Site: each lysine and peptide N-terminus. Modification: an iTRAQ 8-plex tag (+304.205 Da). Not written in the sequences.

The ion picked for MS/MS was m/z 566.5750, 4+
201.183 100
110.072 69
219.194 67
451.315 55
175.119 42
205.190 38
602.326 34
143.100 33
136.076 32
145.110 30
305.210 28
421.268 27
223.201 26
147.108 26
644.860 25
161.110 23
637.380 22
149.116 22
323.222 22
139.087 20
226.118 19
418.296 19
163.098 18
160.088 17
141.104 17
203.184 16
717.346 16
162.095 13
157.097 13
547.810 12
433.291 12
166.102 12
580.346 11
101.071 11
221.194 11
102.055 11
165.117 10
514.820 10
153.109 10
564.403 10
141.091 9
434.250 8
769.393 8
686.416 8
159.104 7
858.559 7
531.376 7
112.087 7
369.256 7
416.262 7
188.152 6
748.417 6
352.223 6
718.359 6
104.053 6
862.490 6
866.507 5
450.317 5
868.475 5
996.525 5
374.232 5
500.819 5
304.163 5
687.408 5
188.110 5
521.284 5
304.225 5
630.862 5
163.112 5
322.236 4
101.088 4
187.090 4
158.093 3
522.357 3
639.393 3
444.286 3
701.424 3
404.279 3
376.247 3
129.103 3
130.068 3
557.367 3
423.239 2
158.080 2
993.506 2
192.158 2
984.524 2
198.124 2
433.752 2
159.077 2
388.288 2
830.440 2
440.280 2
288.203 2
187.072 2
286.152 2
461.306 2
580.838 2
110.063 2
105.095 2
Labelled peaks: y1 +K = 451.315, y3 +GE = 637.380, y5 +PQ = 862.490, b1(2+) +K = 369.256, b2(2+) +Q = 433.291, b3(2+) +Y = 514.820, b4(2+) +M = 580.346, b5(2+) +E = 644.860, y4-NH3 = 748.417, y5-NH3(2+) = 423.239, immonium Q = 101.071, immonium E = 102.055, immonium M = 104.053, immonium Y = 136.076, cleaved tag = 305.210
Interpretation: KQYMELPQGEK
Reliability: 0.99
Chemical formula: C80[13C]21H167N24[15N]3O28S; Monoisotopic mass: 2262.2810 Da; Share of listed intensity explained: 19%; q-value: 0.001; Protein: Glutamine synthetase (A0A3Q1FN34); Observed mass: 2262.271 Da

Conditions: In terms of species, the sample is from Acanthochromis polyacanthus. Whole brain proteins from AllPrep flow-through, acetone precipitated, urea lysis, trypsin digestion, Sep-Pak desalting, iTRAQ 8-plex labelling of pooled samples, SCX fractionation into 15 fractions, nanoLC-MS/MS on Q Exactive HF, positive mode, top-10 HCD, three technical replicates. Conditions of this sample: material: whole brain; time: juvenile, 5 weeks old; extract: protein, tryptic peptides, SCX fractionated; mixed channels: control and elevated CO2 (short-term, long-term, inter-generational) for sensitive and tolerant parental phenotypes. The proteins had been digested by trypsin. Data were collected on Q Exactive HF.